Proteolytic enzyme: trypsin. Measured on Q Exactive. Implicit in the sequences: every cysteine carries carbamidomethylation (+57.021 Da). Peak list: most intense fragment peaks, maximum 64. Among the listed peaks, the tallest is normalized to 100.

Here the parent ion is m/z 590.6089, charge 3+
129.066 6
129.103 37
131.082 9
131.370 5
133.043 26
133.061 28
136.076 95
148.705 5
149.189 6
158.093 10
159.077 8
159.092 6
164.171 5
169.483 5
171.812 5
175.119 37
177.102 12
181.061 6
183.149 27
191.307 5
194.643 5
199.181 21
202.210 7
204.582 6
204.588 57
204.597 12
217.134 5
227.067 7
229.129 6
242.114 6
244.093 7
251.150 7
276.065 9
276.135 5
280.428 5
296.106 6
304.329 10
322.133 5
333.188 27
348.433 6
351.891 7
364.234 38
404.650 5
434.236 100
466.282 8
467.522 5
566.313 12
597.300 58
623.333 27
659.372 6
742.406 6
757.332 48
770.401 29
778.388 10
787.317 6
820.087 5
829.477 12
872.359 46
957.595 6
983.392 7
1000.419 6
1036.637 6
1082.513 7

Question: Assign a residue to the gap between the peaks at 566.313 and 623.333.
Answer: Taking the difference yields 57.020, in agreement with glycine (G), residue mass 57.021.

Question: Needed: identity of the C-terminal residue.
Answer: R = arginine.

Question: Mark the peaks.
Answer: {"y1 +R": 175.119, "y3 +SA": 333.188, "y4 +T": 434.236, "y5 +Y": 597.300, "y6 +C": 757.332, "y7 +D": 872.359, "y8 +Q": 1000.419, "b3 +LLH": 364.234, "b5 +MA": 566.313, "b6 +G": 623.333, "b7 +F": 770.401, "y1-17": 158.093, "y2-17": 229.129, "y8-17": 983.392, "a2": 199.181, "a7": 742.406, "AG internal": 129.066, "SA-28 internal": 131.082, "SA internal": 159.077, "QD internal": 244.093, "LH internal": 251.150, "DC internal": 276.065, "FQ internal": 276.135, "imm. C(cam)": 133.043, "imm. Y": 136.076}

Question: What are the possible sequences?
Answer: LLHMAGFQDCYTSAR
Assignment confidence: almost certain, 99%
Next best: n/a

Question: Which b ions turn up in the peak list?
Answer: b3, b5, b6 and b7.

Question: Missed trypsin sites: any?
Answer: Count: 0.

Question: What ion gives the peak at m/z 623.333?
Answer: Peak m/z 623.333 -> b6: the first 6 residues (LLHMAG), charge 1+.

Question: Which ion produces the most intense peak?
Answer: m/z 434.236 = y4; the last 4 residues (TSAR), charge 1+.